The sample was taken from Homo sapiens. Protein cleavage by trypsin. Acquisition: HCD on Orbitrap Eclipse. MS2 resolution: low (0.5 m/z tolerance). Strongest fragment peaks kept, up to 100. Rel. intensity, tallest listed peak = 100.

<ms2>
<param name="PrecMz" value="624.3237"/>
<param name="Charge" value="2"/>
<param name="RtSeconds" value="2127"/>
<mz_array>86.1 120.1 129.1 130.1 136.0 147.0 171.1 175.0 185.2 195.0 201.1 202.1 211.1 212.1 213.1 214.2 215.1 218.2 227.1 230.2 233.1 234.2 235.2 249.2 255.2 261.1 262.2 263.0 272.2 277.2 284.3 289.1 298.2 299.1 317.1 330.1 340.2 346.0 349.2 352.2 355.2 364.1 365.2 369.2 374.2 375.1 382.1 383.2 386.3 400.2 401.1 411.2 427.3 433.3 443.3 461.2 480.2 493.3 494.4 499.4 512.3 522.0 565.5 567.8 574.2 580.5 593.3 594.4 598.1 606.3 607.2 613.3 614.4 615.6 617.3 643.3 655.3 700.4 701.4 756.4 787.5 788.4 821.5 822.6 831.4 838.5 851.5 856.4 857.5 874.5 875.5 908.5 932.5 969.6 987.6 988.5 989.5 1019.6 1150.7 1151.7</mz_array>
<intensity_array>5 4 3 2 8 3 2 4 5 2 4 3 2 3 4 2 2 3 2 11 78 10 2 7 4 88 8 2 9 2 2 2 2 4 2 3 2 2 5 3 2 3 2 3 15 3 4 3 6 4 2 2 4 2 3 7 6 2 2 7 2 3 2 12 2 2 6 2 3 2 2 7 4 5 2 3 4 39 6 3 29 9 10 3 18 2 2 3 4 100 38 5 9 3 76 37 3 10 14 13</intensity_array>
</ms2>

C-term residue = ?
Arginine [R].

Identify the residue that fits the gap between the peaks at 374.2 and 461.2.
Difference 87.0, in line with serine (S) (residue mass 87.0).

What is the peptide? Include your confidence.
PYISSSNLNPR [99%]

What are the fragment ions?
86.1	immonium L/I
136.0	immonium Y
233.1	a2
255.2	y2-NH3
261.1	b2
272.2	y2
369.2	y3-NH3
374.2	b3
375.1	b3 M+1
386.3	y3
433.3	a4
443.3	b4-H2O
461.2	b4
499.4	y4
613.3	y5
617.3	b6-H2O
700.4	y6
701.4	y6 M+1
787.5	y7
788.4	y7 M+1
856.4	y8-H2O
857.5	y8-NH3
874.5	y8
875.5	y8 M+1
969.6	y9-H2O
987.6	y9
988.5	y9 M+1
1150.7	y10
1151.7	y10 M+1

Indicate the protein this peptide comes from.
Pregnancy-specific beta-1-glycoprotein 9 (PSG9, Q00887), residues 149 to 159.

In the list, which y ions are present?
y2, y3, y4, y5, y6, y7, y8, y9 and y10.

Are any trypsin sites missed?
Missed sites: 0.

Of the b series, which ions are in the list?
b2, b3 and b4.